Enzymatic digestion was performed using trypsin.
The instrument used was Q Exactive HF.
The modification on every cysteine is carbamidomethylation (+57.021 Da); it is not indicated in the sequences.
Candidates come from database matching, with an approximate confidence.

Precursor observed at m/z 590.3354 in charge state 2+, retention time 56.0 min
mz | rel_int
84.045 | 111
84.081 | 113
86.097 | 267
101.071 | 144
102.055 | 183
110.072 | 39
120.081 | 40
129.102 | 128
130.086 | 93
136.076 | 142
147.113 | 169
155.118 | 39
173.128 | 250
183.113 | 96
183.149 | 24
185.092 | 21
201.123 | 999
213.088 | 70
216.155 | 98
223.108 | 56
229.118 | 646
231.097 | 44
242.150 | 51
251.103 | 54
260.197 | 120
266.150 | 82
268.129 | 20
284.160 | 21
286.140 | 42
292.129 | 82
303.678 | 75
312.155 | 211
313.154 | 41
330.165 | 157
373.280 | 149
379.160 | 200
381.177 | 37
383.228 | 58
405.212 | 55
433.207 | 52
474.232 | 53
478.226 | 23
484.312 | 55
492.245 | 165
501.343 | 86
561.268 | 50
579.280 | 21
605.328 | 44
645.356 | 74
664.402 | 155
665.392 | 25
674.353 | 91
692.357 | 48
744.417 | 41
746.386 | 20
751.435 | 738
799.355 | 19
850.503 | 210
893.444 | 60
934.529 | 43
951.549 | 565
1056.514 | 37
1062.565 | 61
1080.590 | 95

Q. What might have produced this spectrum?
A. VETVSYQLLK (confidence 0.99)

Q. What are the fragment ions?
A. 84.045 = Imm-E-H2O | 84.081 = Imm-K-NH3 | 86.097 = Imm-L/I | 101.071 = Imm-Q | 102.055 = Imm-E | 129.102 = y1-H2O | 130.086 = y1-NH3 | 136.076 = Imm-Y | 147.113 = y1 | 201.123 = a2 | 213.088 = int(ET-H2O) | 223.108 = int(SY-CO) | 229.118 = b2 | 231.097 = int(ET) | 242.150 = int(QL) | 251.103 = int(SY) | 260.197 = y2 | 292.129 = int(YQ) | 312.155 = b3-H2O | 330.165 = b3 | 373.280 = y3 | 379.160 = int(SYQ) | 405.212 = int(YQL) | 478.226 = int(VSYQ) | 484.312 = y4-NH3 | 492.245 = int(SYQL) | 501.343 = y4 | 664.402 = y5 | 751.435 = y6 | 850.503 = y7 | 934.529 = y8-NH3 | 951.549 = y8 | 1080.590 = y9